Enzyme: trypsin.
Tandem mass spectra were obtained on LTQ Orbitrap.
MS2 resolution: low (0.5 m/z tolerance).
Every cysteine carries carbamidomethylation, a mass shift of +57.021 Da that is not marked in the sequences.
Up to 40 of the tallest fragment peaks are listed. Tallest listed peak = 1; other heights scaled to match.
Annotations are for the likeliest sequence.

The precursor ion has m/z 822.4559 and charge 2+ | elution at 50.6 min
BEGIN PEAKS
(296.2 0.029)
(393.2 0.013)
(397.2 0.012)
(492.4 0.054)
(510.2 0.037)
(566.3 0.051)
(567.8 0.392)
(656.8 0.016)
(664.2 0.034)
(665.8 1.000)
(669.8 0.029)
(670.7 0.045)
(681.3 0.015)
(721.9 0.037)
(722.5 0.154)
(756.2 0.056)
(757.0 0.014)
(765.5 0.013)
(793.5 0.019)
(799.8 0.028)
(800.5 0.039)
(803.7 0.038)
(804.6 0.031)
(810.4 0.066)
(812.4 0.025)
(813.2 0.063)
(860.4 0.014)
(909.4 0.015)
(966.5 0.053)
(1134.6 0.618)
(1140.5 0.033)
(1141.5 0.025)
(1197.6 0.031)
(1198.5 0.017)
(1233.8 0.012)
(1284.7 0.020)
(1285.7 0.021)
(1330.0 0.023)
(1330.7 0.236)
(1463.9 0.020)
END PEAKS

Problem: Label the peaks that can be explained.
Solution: 566.3: y5 | 681.3: y6 +D | 810.4: y7 +E | 966.5: y9 +GV | 1134.6: y11 +PA | 567.8: y11++ | 1330.7: y13 +PV | 665.8: y13++ | 722.5: y14++ +I | 1463.9: b15 | 296.2: b3-H2O | 393.2: b4-H2O

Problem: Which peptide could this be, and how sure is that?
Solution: VTIPVPAGVEDGQTVR[+6.0201], high

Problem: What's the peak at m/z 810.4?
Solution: At m/z 810.4: y7, corresponding to the last 7 residues (EDGQTVR), charge 1+.

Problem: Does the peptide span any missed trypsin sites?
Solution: No, none.

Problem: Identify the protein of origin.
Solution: DnaJ homolog subfamily A member 3, mitochondrial (Dnaja3, Q99M87), residues 304 to 319.

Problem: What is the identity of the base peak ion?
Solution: mz=665.8; ion=y13++; description=the last 13 residues (PVPAGVEDGQTVR), charge 2+